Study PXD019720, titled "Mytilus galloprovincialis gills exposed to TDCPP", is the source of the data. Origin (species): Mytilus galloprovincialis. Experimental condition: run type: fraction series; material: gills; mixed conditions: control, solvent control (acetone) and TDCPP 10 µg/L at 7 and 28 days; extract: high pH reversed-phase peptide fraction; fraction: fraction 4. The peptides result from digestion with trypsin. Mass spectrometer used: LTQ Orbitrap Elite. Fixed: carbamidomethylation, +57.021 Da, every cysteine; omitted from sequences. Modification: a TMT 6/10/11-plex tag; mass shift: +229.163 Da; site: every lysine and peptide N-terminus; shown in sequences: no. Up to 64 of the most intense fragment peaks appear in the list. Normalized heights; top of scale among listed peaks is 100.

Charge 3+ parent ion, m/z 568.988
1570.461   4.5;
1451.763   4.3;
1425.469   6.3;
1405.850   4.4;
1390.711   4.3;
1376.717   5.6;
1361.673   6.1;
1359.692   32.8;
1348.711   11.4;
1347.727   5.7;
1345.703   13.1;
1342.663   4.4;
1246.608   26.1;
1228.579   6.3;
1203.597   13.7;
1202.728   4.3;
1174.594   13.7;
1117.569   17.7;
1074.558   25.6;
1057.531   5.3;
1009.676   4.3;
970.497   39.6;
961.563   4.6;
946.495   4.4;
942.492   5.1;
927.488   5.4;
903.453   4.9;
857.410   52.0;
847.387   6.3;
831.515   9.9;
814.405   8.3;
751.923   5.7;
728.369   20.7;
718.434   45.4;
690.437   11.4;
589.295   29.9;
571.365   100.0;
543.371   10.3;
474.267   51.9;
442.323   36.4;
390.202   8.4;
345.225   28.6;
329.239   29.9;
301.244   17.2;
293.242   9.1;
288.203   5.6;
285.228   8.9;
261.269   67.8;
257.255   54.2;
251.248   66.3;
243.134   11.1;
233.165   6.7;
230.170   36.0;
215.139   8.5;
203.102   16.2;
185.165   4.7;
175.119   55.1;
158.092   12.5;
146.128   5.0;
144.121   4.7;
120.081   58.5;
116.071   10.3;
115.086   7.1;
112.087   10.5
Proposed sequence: VLEFLERDEGIR (high, 99%)
Mods: only the fixed ones
Molecular formula: C73[13C]4H126N19[15N]O23
Monoisotopic mass: 1703.9409 Da
Backbone bonds with an ion: 10 of 11
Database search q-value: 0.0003
Residues whose order the peaks leave open: E6-R7
Fragment assignments:
b3: 571.365
imm(F): 120.081
y1: 175.119
y7-NH3: 857.410
y4: 474.267
b4: 718.434
y8-NH3: 970.497
b2: 442.323
cleaved tag: 230.170
y11-NH3: 1359.692
b1: 329.239
y5: 589.295
y3: 345.225
y10-NH3: 1246.608
y6-NH3: 728.369
y9-NH3: 1117.569
a1: 301.244
y1-NH3: 158.092
a4: 690.437
internal-LE: 243.134
imm(R-NH3): 112.087
a3: 543.371
b5: 831.515
internal-LE-CO: 215.139
internal-LEF: 390.202
y2: 288.203
y11: 1376.717